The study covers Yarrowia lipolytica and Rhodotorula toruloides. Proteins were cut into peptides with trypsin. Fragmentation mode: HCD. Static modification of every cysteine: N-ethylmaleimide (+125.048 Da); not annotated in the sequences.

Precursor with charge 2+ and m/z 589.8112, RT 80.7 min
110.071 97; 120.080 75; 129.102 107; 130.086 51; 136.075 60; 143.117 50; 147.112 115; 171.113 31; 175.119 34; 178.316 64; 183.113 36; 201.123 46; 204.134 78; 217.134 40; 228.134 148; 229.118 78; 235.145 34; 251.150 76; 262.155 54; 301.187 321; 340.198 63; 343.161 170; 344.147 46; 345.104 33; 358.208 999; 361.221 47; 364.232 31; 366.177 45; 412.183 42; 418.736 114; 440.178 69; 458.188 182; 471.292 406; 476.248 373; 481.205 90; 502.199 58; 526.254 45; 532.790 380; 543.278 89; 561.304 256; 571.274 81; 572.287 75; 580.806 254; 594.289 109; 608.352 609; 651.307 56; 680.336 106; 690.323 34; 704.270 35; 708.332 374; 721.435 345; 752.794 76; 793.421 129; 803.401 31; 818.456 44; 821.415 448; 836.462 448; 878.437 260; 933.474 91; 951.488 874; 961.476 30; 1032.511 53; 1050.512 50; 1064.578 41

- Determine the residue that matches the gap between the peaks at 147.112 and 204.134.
  Delta = 57.022; match: glycine (G) (residue mass 57.021).

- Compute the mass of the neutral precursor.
  That works out to 1177.608 Da: (m/z − 1.00728) × 2.

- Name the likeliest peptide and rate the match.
  GGLDDIHIGPGK [high]

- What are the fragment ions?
  110.071	imm. H
129.102	y1-H2O
130.086	y1-NH3
143.117	int. GL-CO
147.112	y1
171.113	int. GL
201.123	int. LD-CO
204.134	y2
228.134	b3
229.118	int. LD
251.150	int. IH
301.187	y3
340.198	y4-H2O
343.161	b4
344.147	int. LDD
358.208	y4
361.221	y7++
364.232	int. IHI
366.177	int. DIH
418.736	y8++
440.178	b5-H2O
458.188	b5
471.292	y5
476.248	y9++
481.205	int. DDIH
532.790	y10++
543.278	a6
561.304	y11++
571.274	b6
580.806	precursor-H2O++
608.352	y6
680.336	a7
690.323	b7-H2O
708.332	b7
721.435	y7
793.421	a8
803.401	b8-H2O
818.456	y8-H2O
821.415	b8
836.462	y8
878.437	b9
933.474	y9-H2O
951.488	y9
1032.511	b11
1064.578	y10

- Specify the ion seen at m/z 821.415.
  Ion: b8. m/z: 821.415. Corresponds to the first 8 residues (GGLDDIHI), charge 1+.

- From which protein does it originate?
  rRNA 2'-O-methyltransferase fibrillarin (Rt10032_c24g6686, A0A511KQN1, Rhodotorula toruloides), residues 172 to 183 (not unique: other genes encoding it, 3).

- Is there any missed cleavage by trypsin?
  No site was missed.